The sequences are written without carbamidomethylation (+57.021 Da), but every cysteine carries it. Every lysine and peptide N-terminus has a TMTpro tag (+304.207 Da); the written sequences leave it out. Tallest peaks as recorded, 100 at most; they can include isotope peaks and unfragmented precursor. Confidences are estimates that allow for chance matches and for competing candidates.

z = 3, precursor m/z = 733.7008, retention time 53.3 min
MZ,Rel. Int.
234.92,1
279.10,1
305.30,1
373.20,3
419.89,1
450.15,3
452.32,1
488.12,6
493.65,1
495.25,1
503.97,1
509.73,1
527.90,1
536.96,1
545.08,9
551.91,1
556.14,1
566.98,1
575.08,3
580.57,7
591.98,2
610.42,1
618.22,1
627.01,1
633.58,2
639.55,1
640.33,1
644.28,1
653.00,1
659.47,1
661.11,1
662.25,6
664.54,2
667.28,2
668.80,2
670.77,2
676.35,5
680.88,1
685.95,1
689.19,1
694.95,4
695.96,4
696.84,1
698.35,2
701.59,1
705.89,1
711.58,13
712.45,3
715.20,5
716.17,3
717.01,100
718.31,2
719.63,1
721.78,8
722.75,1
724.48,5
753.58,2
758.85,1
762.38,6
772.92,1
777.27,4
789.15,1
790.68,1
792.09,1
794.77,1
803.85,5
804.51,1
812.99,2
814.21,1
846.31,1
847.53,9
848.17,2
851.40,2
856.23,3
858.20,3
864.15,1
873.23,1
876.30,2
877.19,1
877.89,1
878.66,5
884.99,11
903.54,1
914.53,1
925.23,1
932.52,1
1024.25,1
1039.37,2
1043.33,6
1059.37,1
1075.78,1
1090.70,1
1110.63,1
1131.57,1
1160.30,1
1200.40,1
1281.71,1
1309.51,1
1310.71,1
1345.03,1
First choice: SYAYTQAAYVTTSDPTR
P(correct): 90%
PTMs: only the fixed ones
Elemental formula: C91[13C]7H148N22[15N]2O33
Theoretical neutral mass: 2198.0816 Da
Matched intensity: 22%
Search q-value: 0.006
From protein: Dystrophin (DMD, P11532)
Species: Homo sapiens
Neutral mass: 2198.081 Da
Order not fixed by the main ion series: S1-A7, A8-Y9, P15-R17
Peak labels: {"373.20": "y3+", "488.12": "y4+", "545.08": "b7++", "575.08": "y5+", "662.25": "b9++", "676.35": "y6+", "711.58": "b10++", "762.38": "b11++", "777.27": "y7+", "803.85": "b12-H2O++", "847.53": "b13-H2O++", "876.30": "y8+", "877.19": "y8+ iso1"}

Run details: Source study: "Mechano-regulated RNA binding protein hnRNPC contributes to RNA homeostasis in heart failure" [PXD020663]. Sample species: Homo sapiens. The proteins were cleaved with trypsin. The instrument was Orbitrap Fusion Lumos, and the fragmentation method was CID. Fragment tolerance: 0.5 m/z.